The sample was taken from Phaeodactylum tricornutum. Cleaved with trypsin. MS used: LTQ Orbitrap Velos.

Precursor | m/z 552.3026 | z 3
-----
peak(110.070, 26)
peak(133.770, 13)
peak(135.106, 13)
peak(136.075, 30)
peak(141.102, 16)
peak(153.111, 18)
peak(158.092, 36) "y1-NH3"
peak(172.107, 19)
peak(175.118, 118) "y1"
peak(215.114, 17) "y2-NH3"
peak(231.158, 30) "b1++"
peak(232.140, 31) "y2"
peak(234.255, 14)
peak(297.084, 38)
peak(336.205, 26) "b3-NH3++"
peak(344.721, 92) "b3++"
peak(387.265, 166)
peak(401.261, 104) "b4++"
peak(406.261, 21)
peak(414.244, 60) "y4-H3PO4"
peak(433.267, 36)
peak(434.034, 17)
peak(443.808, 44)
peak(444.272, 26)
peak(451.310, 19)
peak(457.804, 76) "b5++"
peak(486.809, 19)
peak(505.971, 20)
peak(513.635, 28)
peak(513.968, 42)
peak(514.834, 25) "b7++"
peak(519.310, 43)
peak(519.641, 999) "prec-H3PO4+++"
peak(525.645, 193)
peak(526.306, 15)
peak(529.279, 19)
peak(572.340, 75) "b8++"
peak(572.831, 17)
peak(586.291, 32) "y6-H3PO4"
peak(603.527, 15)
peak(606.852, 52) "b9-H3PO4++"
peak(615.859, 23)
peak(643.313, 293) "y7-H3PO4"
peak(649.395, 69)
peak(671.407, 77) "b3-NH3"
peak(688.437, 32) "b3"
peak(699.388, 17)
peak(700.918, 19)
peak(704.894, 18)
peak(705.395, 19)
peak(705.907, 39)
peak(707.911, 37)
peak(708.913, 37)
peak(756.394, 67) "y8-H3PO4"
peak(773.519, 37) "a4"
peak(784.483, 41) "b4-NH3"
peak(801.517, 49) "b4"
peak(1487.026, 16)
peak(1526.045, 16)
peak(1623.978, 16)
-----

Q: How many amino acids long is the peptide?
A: Number of residues: 12.

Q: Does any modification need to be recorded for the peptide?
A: Yes. Modification list: an iTRAQ 8-plex tag on the N-terminus and phosphorylation on S9.

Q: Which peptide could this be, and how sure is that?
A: (itraq8)-RINIIGGDS(ph)IGR (99%)

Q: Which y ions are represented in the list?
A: y1 and y2.